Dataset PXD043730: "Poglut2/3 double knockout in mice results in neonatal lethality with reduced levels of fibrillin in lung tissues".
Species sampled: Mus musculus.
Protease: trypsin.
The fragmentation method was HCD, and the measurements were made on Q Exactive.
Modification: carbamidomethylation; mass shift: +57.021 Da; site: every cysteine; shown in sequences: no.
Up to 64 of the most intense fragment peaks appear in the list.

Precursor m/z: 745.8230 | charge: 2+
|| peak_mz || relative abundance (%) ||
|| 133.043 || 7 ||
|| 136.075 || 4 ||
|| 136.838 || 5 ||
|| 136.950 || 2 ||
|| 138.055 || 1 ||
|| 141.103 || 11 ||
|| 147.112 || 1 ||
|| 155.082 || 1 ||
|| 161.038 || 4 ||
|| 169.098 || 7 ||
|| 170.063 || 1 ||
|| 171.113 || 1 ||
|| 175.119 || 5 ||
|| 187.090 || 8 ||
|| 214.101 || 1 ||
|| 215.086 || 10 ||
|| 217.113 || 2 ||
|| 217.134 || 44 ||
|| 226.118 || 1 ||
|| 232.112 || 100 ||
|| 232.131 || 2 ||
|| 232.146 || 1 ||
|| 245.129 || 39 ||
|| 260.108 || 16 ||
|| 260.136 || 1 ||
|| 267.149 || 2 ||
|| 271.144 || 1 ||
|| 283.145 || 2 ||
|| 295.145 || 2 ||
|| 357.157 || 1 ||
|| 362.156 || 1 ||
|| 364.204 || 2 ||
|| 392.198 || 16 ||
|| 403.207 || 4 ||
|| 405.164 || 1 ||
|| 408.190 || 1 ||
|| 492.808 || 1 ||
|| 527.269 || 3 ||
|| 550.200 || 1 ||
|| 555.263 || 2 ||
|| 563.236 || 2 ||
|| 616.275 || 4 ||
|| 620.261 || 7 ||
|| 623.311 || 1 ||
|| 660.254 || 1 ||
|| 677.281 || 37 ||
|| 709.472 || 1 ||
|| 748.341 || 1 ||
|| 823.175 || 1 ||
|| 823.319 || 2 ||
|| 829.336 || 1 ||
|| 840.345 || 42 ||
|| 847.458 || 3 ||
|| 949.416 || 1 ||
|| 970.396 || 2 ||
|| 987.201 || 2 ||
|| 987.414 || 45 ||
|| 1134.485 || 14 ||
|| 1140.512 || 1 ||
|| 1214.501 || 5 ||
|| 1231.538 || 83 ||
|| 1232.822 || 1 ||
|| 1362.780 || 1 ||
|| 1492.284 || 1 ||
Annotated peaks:
a1 133.043
imm. Y 136.075
y1 175.119
internal-PF-CO 217.134
a2 232.112
internal-PF 245.129
b2 260.108
internal-FF-CO 267.149
internal-FF 295.145
b3 357.157
internal-PFF 392.198
y4 403.207
internal-PFFY 555.263
y5 563.236
y11^2+ 616.275
y6 620.261
y7-NH3 660.254
y7 677.281
y8-NH3 823.319
y8 840.345
y9-NH3 970.396
y9 987.414
y10 1134.485
y11-NH3 1214.501
y11 1231.538
Proposed peptide: CVPFFYGGCGGNR
Conf.: confident
Modifications: only the fixed ones
Calculated monoisotopic mass: 1489.6231 Da
Share of listed intensity explained: 84%
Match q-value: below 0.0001
Protein match: Amyloid-beta precursor protein (App, P12023)
Position in protein: 316-328